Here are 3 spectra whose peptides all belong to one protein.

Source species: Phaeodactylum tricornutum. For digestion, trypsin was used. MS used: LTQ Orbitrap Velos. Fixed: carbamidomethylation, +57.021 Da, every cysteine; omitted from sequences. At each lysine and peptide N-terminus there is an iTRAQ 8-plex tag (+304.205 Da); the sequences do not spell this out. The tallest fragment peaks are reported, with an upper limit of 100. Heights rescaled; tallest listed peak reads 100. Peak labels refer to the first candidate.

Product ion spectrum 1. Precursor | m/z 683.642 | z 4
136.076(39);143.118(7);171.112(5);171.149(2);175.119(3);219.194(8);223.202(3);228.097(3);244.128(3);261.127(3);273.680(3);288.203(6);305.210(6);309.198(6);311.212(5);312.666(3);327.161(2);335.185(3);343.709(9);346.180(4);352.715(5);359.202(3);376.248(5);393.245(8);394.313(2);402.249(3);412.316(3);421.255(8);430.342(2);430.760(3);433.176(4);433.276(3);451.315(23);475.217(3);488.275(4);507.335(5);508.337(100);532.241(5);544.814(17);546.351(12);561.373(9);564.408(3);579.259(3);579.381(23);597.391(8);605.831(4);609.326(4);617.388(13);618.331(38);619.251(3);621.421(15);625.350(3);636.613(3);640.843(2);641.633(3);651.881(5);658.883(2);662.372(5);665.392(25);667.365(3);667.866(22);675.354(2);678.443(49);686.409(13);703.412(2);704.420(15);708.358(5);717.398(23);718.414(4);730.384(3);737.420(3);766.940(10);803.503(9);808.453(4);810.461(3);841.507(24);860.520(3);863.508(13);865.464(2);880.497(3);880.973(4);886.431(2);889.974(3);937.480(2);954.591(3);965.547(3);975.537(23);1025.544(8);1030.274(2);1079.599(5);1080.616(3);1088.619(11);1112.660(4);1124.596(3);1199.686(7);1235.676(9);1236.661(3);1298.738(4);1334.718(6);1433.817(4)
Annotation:
mz,ion
451.32,y1 +K
508.34,y2 +G
621.42,y3 +I
311.21,y3^2
678.44,y4 +G
841.51,y5 +Y
421.26,y5^2
954.59,y6 +L
1112.66,y8 +GT
1199.69,y9 +S
1298.74,y10 +V
376.25,b1 +A
433.28,b2 +G
546.35,b3 +I
617.39,b4 +A
704.42,b5 +S
803.50,b6 +V
860.52,b7 +G
975.54,b8 +D
1088.62,b9 +L
1235.68,b10 +M[+15.9949]
1334.72,b11 +V
1433.82,b12 +V
686.41,b5-H2O
143.12,internal-GI-CO
171.11,internal-GI
244.13,internal-SVG
261.13,internal-LM[+15.9949]
346.18,internal-M[+15.9949]VV
433.18,internal-GDLM[+15.9949]
475.22,internal-DLM[+15.9949]V
136.08,imm. Y
305.21,whole tag
Peptide candidates:
- AGIASVGDLM[+15.9949]VVVSGTLYGIGK	high, 99%

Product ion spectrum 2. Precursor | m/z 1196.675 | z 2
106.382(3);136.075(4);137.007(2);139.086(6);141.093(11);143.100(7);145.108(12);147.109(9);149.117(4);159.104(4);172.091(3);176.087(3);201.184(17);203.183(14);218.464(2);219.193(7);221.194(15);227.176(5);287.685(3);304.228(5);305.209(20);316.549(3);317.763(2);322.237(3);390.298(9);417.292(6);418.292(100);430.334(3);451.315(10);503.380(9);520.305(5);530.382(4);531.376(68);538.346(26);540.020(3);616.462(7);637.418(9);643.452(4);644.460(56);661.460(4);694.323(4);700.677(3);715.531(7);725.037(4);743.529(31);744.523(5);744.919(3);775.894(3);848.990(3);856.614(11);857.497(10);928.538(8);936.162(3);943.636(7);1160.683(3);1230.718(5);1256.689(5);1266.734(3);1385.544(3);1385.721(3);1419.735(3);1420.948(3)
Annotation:
mz,ion
451.32,y1 +K
538.35,y2 +S
637.42,y3 +V
857.50,y5 +GY
928.54,y6 +A
418.29,b1 +L
531.38,b2 +I
644.46,b3 +L
743.53,b4 +V
856.61,b5 +L
943.64,b6 +S
390.30,a1
503.38,a2
616.46,a3
715.53,a4
227.18,internal-IL
136.08,imm. Y
305.21,whole tag
Peptide candidates:
- LILVLSESGM[+15.9949]TAGYVSK	high, 99%

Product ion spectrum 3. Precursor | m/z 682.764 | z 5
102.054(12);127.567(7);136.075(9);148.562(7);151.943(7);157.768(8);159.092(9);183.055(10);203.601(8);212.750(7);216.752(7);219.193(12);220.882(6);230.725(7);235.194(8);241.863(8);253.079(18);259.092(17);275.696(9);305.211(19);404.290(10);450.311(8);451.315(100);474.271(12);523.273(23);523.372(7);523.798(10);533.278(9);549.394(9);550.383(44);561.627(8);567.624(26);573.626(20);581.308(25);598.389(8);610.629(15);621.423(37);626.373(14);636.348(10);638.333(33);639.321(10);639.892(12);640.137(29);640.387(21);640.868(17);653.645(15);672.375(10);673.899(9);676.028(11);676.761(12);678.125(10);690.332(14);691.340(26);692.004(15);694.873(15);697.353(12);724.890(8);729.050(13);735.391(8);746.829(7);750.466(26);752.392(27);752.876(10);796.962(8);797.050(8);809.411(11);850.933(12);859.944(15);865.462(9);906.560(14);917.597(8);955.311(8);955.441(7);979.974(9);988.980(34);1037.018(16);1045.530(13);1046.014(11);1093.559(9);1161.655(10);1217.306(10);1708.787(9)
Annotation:
mz,ion
451.32,y1 +K
550.38,y2 +V
275.70,y2^2
621.42,y3 +A
750.47,y4 +E
906.56,y6 +GV
474.27,b6^2
523.80,b7^2 +V
581.31,b8^2 +D
638.33,b9^2 +N
694.87,b10^2 +L
752.39,b11^2 +D
809.41,b12^2 +N
859.94,b13^2 +T
988.98,b15^2 +EE
1045.53,b16^2 +L
850.93,b13-H2O^2
979.97,b15-H2O^2
1037.02,b16-NH3^2
1093.56,b17-NH3^2
259.09,internal-EE
102.05,imm. E
136.08,imm. Y
305.21,whole tag
Peptide candidates:
- GVHSYVVDNLDNTEELIAETGVEAVK	high, 99%

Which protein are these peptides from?
Pyruvate kinase (PK3, Q2TSW8).

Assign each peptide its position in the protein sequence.
LILVLSESGMTAGYVSK (413-429), GVHSYVVDNLDNTEELIAETGVEAVK (455-480), AGIASVGDLMVVVSGTLYGIGK (481-502).

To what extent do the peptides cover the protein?
They account for 65 of the protein's 543 residues (12%).